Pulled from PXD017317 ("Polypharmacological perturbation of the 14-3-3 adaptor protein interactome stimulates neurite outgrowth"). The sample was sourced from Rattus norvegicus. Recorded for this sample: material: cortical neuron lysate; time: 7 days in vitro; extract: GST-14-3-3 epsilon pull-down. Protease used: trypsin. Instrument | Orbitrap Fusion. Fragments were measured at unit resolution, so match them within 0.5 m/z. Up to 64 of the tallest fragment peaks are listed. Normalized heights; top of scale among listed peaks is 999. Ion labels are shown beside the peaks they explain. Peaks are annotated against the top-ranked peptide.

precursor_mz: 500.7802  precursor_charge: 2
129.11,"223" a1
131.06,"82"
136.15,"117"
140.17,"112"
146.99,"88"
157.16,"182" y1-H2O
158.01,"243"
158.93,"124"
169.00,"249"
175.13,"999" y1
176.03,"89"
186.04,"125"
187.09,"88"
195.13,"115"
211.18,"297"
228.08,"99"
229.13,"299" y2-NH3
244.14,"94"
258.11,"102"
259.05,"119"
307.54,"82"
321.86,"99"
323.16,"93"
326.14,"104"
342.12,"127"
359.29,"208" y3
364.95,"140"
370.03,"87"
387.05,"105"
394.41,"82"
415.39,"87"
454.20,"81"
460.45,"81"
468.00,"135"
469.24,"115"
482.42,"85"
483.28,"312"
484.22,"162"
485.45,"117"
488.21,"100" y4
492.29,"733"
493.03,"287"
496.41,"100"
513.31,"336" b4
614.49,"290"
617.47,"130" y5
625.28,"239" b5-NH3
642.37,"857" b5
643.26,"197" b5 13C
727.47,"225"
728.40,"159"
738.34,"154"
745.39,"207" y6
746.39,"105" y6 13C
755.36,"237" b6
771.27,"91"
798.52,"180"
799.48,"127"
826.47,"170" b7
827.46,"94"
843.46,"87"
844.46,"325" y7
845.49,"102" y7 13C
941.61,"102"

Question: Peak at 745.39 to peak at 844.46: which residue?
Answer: The residue mass of valine (V) is 99.07, which matches the gap of 99.07.

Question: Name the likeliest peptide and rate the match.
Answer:
1. RVQEELAR 0.99

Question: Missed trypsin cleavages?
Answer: 1 left uncut: after R1.